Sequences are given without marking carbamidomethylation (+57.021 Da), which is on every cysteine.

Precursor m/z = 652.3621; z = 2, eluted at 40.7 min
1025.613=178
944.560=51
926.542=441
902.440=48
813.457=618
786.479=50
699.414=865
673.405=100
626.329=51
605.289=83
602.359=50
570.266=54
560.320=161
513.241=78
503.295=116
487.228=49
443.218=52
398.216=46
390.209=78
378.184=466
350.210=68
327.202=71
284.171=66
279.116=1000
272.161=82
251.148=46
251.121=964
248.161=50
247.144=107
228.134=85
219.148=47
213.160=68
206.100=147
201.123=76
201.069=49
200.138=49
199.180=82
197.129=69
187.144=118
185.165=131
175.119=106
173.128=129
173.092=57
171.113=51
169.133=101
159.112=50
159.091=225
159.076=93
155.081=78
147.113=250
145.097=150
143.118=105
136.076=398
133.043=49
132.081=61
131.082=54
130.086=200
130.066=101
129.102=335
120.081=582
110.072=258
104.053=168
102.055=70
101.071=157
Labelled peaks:
mz,ion
104.053,imm(M)
120.081,imm(F)
131.082,int TG-CO
143.118,int GI-CO
159.076,int TG
169.133,int PV-CO
171.113,int GI
173.128,int VT-CO
175.119,y1
185.165,int VI-CO
197.129,int PV
200.138,int IN-CO
201.123,int VT
213.160,int VI
219.148,int FV-CO
228.134,int IN
247.144,int FV
251.121,a2
279.116,b2
327.202,int VIN
350.210,y7(2+)
378.184,b3
503.295,y5
602.359,y6
699.414,y7
813.457,y8
926.542,y9
1025.613,y10
Peptide: MFVINPVTGGIR (confidence 0.99)
Precursor mass error: -1.7 ppm
Explained intensity: 63%
Cleavages seen: 7 of 11
Neutral mass: 1302.710 Da

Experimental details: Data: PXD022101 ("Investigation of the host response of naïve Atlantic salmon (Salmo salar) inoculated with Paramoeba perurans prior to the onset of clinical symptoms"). The sample originates from Salmo salar. Conditions of this sample: material: blood serum. Digestion enzyme: trypsin. Spectra were acquired by HCD fragmentation; the instrument was Q Exactive.